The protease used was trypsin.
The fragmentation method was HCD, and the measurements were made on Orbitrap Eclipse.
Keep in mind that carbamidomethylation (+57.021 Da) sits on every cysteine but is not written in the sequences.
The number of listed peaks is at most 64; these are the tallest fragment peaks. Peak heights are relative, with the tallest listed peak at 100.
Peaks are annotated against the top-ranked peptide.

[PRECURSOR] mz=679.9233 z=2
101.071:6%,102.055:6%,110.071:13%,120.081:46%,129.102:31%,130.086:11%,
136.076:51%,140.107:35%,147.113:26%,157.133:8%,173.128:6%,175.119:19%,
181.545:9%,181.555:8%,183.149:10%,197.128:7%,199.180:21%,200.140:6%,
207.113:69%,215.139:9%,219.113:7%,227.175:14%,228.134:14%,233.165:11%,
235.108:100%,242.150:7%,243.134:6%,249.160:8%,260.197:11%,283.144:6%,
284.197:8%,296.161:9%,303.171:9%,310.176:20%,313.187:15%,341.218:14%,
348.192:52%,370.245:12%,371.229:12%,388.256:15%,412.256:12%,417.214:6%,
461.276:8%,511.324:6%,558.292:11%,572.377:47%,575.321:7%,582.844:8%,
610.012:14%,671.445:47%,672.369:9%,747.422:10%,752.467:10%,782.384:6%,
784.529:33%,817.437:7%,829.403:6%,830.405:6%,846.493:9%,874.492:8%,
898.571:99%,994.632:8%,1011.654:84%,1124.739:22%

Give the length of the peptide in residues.
Residue count: 11.

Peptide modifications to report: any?
Yes. The peptide carries the following: propionylation on K8.

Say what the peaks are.
147.113 y1 +K, 260.197 y2 +I, 388.256 y3 +Q, 572.377 y4 +K[Propionyl], 671.445 y5 +V, 784.529 y6 +L, 898.571 y7 +N, 1011.654 y8 +L, 1124.739 y9 +I, 235.108 b2 +AY, 348.192 b3 +I, 461.276 b4 +L, 575.321 b5 +N, 129.102 y1-H2O, 130.086 y1-NH3, 370.245 y3-H2O, 371.229 y3-NH3, 994.632 y8-NH3, 558.292 b5-NH3, 207.113 a2, 199.180 int IL-CO, 200.140 int LN-CO, 227.175 int IL, 228.134 int LN, 242.150 int QI, 284.197 int VK[Propionyl], 313.187 int K[Propionyl]Q, 341.218 int ILN, 412.256 int VK[Propionyl]Q, 511.324 int NLVK[Propionyl], 101.071 imm(Q), 136.076 imm(Y)

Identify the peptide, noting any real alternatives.
AYILNLVK[Propionyl]QIK, fairly high

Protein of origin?
T-complex protein 1 subunit delta (CCT4, P50991, Homo sapiens), residues 281 to 291.

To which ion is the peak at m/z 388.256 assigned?
The ion at m/z 388.256 is y3, corresponding to the last 3 residues (QIK), charge 1+.